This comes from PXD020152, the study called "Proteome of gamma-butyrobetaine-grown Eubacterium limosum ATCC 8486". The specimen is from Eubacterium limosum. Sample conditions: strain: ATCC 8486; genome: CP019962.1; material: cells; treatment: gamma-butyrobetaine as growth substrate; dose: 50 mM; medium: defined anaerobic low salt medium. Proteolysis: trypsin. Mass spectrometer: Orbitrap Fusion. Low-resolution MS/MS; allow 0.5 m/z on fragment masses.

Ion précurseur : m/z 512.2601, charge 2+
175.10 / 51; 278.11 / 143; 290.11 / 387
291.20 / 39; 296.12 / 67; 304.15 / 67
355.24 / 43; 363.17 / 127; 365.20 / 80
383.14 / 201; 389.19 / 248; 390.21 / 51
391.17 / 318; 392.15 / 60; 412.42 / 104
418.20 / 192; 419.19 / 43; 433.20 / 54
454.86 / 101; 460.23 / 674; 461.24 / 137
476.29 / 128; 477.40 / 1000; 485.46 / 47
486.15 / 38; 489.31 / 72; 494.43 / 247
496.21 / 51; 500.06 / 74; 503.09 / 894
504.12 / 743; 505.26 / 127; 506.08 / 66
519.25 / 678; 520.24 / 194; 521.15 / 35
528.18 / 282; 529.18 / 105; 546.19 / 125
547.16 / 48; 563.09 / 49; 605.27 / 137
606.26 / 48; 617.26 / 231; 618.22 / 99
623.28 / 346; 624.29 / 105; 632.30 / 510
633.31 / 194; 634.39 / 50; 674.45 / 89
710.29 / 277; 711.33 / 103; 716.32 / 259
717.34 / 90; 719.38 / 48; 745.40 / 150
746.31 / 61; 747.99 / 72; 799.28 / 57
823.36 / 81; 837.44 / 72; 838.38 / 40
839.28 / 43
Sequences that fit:
1. EALSYAVDR, 99%
Mods: none
Formula: C44H70N12O16
Theoretical neutral mass: 1022.5033 Da
Precursor mass error: +2.3 ppm
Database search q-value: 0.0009
Measured neutral mass: 1022.506 Da
Peak labels: 175.10 = y1, 290.11 = y2, 296.12 = b3-H2O, 383.14 = b4-H2O, 389.19 = y3, 390.21 = y3 M+1, 412.42 = y7++, 460.23 = y4, 461.24 = y4 M+1, 503.09 = p-H2O++, 546.19 = b5-H2O, 547.16 = b5-H2O M+1, 605.27 = y5-H2O, 617.26 = b6-H2O, 618.22 = b6-H2O M+1, 623.28 = y5, 624.29 = y5 M+1, 710.29 = y6, 711.33 = y6 M+1, 716.32 = b7-H2O, 717.34 = b7-H2O M+1, 823.36 = y7